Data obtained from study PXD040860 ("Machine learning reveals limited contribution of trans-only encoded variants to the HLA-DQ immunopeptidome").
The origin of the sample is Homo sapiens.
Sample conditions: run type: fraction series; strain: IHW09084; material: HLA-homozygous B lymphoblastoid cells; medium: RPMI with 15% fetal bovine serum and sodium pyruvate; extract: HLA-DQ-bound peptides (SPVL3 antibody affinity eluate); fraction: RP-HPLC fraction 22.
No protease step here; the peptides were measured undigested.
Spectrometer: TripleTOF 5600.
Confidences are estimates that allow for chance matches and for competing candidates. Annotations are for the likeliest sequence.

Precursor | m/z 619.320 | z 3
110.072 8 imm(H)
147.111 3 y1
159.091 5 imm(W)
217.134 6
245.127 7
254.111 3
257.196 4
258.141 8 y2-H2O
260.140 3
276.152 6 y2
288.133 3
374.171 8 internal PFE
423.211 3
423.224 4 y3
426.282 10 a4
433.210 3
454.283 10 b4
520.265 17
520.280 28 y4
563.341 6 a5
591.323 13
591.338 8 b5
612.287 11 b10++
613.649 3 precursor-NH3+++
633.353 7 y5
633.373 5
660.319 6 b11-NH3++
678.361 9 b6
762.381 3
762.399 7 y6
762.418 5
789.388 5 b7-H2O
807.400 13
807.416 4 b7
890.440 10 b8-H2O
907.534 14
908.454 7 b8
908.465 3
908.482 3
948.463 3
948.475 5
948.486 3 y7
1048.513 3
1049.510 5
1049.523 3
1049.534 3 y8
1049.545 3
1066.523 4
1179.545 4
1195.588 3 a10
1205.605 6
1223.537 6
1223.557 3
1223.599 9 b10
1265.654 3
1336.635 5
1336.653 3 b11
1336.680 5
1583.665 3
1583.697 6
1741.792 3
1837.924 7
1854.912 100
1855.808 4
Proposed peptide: RPSLHSETWEIPFEK 99%
Modifications: none
Elemental formula: C85H126N22O25
Monoisotopic mass: 1854.9264 Da
Matched intensity: 40%
Cleavages seen: 11 of 14
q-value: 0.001
Observed mass: 1854.938 Da
Residues whose order the peaks leave open: R1-L4